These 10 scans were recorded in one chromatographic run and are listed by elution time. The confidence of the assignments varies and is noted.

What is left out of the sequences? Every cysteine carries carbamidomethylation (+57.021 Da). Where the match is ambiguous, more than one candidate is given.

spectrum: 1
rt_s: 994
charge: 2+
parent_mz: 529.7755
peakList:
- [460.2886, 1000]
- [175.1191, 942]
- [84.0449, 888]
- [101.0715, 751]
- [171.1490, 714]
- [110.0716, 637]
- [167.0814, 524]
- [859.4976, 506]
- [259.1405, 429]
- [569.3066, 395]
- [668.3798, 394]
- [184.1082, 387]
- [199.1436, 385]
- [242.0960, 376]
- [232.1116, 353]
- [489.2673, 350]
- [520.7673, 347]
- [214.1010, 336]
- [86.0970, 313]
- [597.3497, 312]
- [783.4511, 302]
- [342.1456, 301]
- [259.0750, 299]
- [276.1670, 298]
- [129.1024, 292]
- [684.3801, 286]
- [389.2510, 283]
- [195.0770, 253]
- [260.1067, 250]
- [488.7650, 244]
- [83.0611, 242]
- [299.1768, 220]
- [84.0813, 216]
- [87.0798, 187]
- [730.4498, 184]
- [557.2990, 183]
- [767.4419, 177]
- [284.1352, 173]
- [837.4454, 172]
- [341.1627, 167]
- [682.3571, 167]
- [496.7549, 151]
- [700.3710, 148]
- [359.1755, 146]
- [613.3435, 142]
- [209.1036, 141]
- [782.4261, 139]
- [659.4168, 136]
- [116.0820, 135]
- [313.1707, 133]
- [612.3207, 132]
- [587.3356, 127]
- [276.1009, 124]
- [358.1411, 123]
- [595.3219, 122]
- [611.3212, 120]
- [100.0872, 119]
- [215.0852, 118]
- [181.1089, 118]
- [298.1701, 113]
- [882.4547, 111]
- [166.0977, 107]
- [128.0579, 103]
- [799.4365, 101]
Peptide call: QM[Oxidation]VAH[Oxidation]ALTR (confidence 60%)
Fragment annotation:
Imm-Q-NH3	84.04
Imm-L/I	86.10
a1+	101.07
Imm-H	110.07
y1+	175.12
b2-NH3+	259.08
y2-NH3+	259.14
b2+	276.10
y2+	276.17
y5-H2O++	298.17
b3-NH3+	358.14
y3+	389.25
y4+	460.29
parent-H2O++	520.77
y5+	613.34
y6+	684.38
y7+	783.45

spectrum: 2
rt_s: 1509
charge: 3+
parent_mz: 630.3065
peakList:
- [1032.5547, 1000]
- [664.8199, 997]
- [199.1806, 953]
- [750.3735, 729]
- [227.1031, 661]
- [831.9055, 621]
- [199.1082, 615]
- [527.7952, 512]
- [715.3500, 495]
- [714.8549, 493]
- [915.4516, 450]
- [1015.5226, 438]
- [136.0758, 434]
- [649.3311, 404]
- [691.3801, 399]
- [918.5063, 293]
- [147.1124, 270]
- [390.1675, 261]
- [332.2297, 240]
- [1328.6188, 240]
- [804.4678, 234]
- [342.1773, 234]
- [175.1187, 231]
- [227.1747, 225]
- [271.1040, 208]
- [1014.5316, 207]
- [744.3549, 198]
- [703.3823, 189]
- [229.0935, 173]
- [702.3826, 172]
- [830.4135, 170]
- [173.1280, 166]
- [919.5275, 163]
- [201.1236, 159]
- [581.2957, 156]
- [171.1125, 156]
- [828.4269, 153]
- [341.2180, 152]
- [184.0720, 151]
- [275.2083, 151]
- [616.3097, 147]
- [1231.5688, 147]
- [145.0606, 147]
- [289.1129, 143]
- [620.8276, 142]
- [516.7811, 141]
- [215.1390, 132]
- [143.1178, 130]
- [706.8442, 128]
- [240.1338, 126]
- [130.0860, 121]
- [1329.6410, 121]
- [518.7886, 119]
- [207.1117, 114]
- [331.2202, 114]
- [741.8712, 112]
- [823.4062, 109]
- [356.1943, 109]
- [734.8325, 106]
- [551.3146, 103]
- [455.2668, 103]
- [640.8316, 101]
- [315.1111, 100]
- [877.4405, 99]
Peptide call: GSGSIGTPGCVSYNFEKK with an M+1 precursor (confidence 99%)
Chemical formula: C81H126N22O28S; Calculated mass: 1886.8833 Da; Backbone bonds with an ion: 11 of 17; Taxon: Anaerostipes caccae
Fragment annotation:
y1-NH3+	130.09
Imm-Y	136.08
b2+	145.06
y1+	147.11
b3-H2O+	184.07
b4-H2O+	271.10
y2+	275.21
b4+	289.11
int. PGC	315.11
y4+	551.31
y11++	664.82
y12++	715.35
y6+	828.43
y7+	915.45
y8+	1014.53
y10+	1231.57
y11+	1328.62

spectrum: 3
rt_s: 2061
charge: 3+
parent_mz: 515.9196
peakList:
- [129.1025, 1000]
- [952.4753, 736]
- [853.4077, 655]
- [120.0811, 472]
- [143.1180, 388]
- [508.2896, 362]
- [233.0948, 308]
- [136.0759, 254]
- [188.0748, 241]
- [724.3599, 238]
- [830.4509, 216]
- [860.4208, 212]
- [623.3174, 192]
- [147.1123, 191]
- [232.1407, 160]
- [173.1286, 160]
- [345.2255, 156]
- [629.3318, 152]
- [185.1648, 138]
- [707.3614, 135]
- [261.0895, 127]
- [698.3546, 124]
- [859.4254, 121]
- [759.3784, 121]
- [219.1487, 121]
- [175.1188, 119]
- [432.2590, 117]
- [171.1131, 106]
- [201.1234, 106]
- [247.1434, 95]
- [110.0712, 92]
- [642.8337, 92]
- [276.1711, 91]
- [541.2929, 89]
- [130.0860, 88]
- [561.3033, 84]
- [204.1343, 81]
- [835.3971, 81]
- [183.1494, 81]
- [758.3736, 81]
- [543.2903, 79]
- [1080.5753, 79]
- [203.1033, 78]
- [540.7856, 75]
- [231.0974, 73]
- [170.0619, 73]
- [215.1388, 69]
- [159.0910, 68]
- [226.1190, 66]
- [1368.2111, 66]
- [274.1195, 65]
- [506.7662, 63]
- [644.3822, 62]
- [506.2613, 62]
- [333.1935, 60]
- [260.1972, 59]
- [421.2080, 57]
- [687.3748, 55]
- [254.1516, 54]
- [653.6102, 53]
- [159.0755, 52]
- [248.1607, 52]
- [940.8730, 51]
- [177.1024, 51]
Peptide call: MEGFKVETDYLGR with an M+1 precursor (confidence 99%)
Chemical formula: C68H105N17O22S; Calculated mass: 1543.7341 Da; Backbone bonds with an ion: 11 of 12; Taxon: Anaerostipes caccae
Fragment annotation:
Imm-F	120.08
Imm-Y	136.08
int. LG-CO	143.12
int. LG	171.11
y1+	175.12
int. ET-CO	203.10
int. ET	231.10
y2+	232.14
a2+	233.09
b2+	261.09
int. FK	276.17
int. GFK	333.19
y3+	345.23
int. GFKV	432.26
y4+	508.29
y9++	540.79
y5+	623.32
y11++	642.83
y12-H2O++	698.35
y12++	707.36
y6+	724.36
y7-H2O+	835.40
y7+	853.41
y8+	952.48
y9+	1080.58

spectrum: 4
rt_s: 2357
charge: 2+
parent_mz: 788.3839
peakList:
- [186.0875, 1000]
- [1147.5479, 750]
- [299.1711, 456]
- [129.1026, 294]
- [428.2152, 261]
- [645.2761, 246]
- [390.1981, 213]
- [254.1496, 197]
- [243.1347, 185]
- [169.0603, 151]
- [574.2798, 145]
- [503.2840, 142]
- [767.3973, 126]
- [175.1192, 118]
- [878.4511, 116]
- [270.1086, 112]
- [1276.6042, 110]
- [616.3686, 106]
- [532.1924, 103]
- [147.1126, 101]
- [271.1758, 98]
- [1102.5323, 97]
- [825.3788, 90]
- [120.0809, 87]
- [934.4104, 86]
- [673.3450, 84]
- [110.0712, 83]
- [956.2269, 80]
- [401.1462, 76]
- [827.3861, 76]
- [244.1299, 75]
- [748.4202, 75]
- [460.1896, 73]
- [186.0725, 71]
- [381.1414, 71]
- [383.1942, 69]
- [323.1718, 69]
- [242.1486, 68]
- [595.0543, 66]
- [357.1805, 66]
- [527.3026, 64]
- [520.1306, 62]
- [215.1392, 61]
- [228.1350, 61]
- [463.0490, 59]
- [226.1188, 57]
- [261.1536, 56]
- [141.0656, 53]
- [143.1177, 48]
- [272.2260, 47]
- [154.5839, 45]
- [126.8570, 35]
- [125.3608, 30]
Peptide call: ANIEPGDMMLINEK with an M+1 precursor (confidence 98%)
Chemical formula: C66H111N17O23S2; Calculated mass: 1573.7480 Da; Backbone bonds with an ion: 8 of 13; Taxon: Anaerostipes caccae
Fragment annotation:
y1-H2O+	129.10
y1+	147.11
b2-NH3+	169.06
b2+	186.09
int. IE-CO	215.14
int. NI	228.14
int. IE	243.13
int. PGD	270.11
a3+	271.18
b3+	299.17
int. NIE	357.18
y3+	390.20
b4+	428.22
y4+	503.28
int. PGDMM	532.19
y10++	574.28
y5+	616.37
int. PGDMML	645.28
y7+	878.45
y10+	1147.55
y11+	1276.60

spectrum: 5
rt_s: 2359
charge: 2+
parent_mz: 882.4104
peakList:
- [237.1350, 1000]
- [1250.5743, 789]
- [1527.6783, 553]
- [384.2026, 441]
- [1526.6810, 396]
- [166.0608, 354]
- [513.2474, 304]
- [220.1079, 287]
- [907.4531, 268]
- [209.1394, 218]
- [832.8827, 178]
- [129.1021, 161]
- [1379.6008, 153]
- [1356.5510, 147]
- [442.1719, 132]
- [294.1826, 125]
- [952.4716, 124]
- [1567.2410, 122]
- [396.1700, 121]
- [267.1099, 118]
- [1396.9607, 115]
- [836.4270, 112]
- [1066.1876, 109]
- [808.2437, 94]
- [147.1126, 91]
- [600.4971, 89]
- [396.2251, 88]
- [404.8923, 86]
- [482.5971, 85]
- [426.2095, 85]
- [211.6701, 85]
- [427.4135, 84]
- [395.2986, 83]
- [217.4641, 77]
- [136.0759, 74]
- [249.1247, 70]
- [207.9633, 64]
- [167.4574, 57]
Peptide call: VHFEPMDANGEELFK with an M+1 precursor (confidence 99%)
Chemical formula: C79H115N19O25S; Calculated mass: 1761.8032 Da; Backbone bonds with an ion: 8 of 14; Taxon: Anaerostipes caccae
Fragment annotation:
y1-H2O+	129.10
y1+	147.11
a2+	209.14
b2+	237.14
y2+	294.18
b3+	384.20
b4+	513.25
y7+	836.43
y8+	907.45
y11+	1250.57
b12+	1356.55
y12+	1379.60
y13+	1526.68
y13+ isotope	1527.68

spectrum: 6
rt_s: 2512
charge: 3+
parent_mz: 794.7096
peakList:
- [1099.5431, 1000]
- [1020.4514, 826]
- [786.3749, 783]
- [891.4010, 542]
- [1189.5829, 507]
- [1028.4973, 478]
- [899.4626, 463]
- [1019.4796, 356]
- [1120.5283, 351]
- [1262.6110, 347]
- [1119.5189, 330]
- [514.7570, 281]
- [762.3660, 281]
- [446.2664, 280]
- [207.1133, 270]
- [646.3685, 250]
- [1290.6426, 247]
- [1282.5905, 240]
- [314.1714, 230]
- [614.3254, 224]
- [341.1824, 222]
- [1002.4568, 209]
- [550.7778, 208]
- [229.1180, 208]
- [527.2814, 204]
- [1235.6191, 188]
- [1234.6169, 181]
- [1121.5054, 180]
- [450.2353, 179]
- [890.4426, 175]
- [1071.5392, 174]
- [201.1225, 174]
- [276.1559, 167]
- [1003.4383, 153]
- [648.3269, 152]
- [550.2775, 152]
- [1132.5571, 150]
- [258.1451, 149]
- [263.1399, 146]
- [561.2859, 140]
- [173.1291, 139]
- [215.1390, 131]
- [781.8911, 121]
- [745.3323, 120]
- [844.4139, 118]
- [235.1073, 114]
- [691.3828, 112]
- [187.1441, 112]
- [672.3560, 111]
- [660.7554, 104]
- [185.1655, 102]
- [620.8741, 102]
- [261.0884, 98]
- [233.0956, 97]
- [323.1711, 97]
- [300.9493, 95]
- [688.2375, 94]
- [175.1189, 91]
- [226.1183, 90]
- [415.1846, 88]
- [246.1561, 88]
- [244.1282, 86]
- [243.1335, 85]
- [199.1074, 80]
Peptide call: TRQEVGDLEAYVEENSDGIEK with an M+1 precursor (confidence 99%)
Chemical formula: C99H157N27O41; Calculated mass: 2380.1030 Da; Backbone bonds with an ion: 13 of 20; Taxon: Anaerostipes caccae
Fragment annotation:
int. EV-CO	201.12
int. AY-CO	207.11
int. LE-CO	215.14
int. EV	229.12
int. AY	235.11
int. LE	243.13
y2-H2O+	258.15
int. YV	263.14
y2+	276.16
int. LEA	314.17
int. GDLE	415.18
y4+	446.27
b8++	450.24
b9++	514.76
b10++	550.28
b10++ isotope	550.78
y5+	561.29
b5+	614.33
y6+	648.33
y7-NH3+	745.33
y7+	762.37
b7+	786.37
y8+	891.40
b8+	899.46
y9-H2O+	1002.46
y9-NH3+	1003.44
y9+	1020.45
b9+	1028.50
b10+	1099.54
y10+	1119.52
y10+ isotope	1120.53
a11+	1234.62
a11+ isotope	1235.62
b11+	1262.61
y11+	1282.59

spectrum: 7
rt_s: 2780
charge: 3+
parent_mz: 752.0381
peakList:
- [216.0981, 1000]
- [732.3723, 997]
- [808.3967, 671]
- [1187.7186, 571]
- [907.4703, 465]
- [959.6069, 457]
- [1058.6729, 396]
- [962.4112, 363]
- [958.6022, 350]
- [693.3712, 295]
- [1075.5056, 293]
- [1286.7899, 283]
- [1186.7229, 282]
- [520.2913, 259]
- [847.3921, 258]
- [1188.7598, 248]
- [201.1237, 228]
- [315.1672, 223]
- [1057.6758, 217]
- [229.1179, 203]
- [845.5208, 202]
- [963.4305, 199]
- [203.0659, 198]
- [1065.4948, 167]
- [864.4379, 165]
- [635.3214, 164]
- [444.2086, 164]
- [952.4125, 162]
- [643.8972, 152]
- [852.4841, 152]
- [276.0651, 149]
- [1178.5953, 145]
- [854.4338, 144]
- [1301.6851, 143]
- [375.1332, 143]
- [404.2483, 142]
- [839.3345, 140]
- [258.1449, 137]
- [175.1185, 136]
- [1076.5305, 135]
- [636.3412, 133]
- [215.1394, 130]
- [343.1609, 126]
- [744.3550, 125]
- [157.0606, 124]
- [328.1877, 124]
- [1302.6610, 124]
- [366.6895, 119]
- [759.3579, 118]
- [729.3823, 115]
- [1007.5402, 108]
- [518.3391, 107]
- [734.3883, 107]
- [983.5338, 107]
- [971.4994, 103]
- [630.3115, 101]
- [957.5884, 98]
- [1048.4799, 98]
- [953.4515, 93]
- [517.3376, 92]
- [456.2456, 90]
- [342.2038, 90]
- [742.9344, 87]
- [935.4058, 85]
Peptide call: SDENANAHILLLDDPDTIMR with an M+1 precursor (confidence 99%)
Chemical formula: C94H153N27O35S; Calculated mass: 2252.0743 Da; Backbone bonds with an ion: 11 of 19; Taxon: Anaerostipes caccae
Fragment annotation:
y1+	175.12
b2+	203.07
int. LLD	342.20
y6++	366.69
y4+	520.29
y5+	635.32
y6+	732.37
b8+	839.33
y7+	847.39
b9+	952.41
y8+	962.41
b10-NH3+	1048.48
b10+	1065.49
y9+	1075.51
b11+	1178.60
y11+	1301.69

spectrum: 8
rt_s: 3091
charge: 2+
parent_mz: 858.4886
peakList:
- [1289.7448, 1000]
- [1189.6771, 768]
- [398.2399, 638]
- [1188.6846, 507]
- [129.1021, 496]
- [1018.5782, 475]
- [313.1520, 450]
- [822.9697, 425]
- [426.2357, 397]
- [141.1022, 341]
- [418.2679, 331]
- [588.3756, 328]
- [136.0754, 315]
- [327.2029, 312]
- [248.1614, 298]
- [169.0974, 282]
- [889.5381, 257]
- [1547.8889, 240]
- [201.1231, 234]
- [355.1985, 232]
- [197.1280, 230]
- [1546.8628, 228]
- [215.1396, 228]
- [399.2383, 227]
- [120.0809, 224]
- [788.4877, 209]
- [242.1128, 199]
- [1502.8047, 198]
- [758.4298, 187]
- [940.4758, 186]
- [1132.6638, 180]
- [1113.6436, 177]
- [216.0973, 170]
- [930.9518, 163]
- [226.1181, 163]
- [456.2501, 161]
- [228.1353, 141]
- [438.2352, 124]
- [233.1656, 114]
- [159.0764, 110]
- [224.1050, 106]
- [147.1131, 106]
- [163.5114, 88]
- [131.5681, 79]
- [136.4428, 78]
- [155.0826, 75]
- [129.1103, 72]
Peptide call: APSGITGLETSLGLGITK with an M+1 precursor (confidence 99%)
Chemical formula: C75H131N19O26; Calculated mass: 1713.9513 Da; Backbone bonds with an ion: 11 of 17; Taxon: Anaerostipes caccae
Fragment annotation:
y1-H2O+	129.10
a2+	141.10
y1+	147.11
int. TG	159.08
b2+	169.10
int. IT-H2O	197.13
int. SL	201.12
int. IT	215.14
int. PSG-H2O	224.11
a3+	228.14
int. PSG	242.11
y2+	248.16
b4+	313.15
int. PSGI	355.20
a5+	398.24
y4+	418.27
b5+	426.24
int. PSGIT	456.25
y6+	588.38
y8+	788.49
y9+	889.54
y10+	1018.58
y11-H2O+	1113.64
y12+	1188.68
y13+	1289.74
y16+	1546.86

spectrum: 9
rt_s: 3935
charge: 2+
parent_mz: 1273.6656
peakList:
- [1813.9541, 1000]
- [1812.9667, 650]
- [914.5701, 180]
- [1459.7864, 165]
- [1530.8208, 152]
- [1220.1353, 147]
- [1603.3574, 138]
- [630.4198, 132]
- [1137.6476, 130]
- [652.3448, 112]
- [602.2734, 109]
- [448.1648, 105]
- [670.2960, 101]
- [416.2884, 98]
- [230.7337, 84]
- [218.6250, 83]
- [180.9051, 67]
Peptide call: AINSSM[Oxidation]LPADAGCIVDNVATIVAVK with an M+1 precursor (confidence 40%) / AINSSM[Oxidation]LPADAGCIVDN[Deamidated]VATIVAVK (confidence 15%)
Fragment annotation for the first candidate:
y4+	416.29
y6+	630.42
y9+	914.57
y18+	1812.97

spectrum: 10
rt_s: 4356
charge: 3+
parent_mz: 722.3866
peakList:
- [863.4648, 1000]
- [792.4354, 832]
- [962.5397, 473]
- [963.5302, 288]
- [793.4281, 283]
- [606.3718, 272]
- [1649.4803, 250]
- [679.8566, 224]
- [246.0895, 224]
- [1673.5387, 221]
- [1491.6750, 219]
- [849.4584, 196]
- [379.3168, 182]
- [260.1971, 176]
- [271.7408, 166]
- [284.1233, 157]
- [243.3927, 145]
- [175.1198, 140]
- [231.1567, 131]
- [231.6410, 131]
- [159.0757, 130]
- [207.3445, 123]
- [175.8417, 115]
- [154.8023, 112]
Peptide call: STVMNDVLATGIVAGEAAGFIK with an M+1 precursor (confidence 60%)
Fragment annotation:
y2+	260.20
y6+	606.37
y8+	792.44
y9+	863.46
y10+	962.54

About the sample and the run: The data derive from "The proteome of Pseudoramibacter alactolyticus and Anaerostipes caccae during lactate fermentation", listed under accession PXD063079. Species in the dataset: Anaerostipes caccae and Pseudoramibacter alactolyticus. Sample conditions: material: cells; time: mid-exponential phase. For digestion, trypsin was used. Mass spectrometer Q Exactive, fragmentation HCD.